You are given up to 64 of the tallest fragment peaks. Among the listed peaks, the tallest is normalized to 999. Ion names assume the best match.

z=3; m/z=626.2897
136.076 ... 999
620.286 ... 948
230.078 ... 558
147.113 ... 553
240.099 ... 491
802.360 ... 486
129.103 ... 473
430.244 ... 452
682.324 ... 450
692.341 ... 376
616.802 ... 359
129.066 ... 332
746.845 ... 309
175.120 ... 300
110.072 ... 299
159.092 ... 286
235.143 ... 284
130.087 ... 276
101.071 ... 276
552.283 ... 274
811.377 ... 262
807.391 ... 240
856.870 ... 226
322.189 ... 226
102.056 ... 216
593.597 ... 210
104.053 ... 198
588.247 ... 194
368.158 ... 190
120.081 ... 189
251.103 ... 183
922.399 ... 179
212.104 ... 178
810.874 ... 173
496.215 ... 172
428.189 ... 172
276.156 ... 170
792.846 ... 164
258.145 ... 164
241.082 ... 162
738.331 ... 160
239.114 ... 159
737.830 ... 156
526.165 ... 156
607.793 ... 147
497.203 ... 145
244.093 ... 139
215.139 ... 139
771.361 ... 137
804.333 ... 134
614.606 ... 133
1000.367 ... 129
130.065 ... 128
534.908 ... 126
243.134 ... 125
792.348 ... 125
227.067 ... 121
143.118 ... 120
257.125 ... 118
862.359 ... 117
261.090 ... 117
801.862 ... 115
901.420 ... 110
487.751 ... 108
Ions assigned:
mz,ion
147.113,y1
276.156,y2
430.244,y6++
487.751,y7++
552.283,y8++
616.802,y9++
682.324,y10++
746.845,y11++
810.874,y12++
257.125,b2
129.103,y1-H2O
130.087,y1-NH3
258.145,y2-H2O
607.793,y9-H2O++
737.830,y11-H2O++
738.331,y11-NH3++
801.862,y12-H2O++
802.360,y12-NH3++
239.114,b2-H2O
240.099,b2-NH3
368.158,b3-NH3
496.215,b4-H2O
497.203,b4-NH3
1000.367,b8-H2O
792.348,b12-H2O++
792.846,b12-NH3++
856.870,b13-H2O++
101.071,a1
620.286,prec-H2O+++
215.139,LE-CO internal
243.134,LE internal
244.093,DQ internal
261.090,EM internal
102.056,immonium E
104.053,immonium M
159.092,immonium W
811.377,y12++ M+1
Ranking: {"QQQEMEEDQRWLEK": "99%"}
PTMs: none | Elemental formula: C78H121N23O29S | Theoretical neutral mass: 1875.8421 Da | Error: +2.7 ppm | Share of listed intensity explained: 60% | From protein: Focal adhesion kinase 1 (PTK2, Q05397) | Protein positions: 815-828 | Measured neutral mass: 1875.847 Da | Stretches of unproven order: Q9-L12

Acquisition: This sample is of Homo sapiens origin. Peptides were produced with trypsin as the protease. Which fragmentation method? HCD.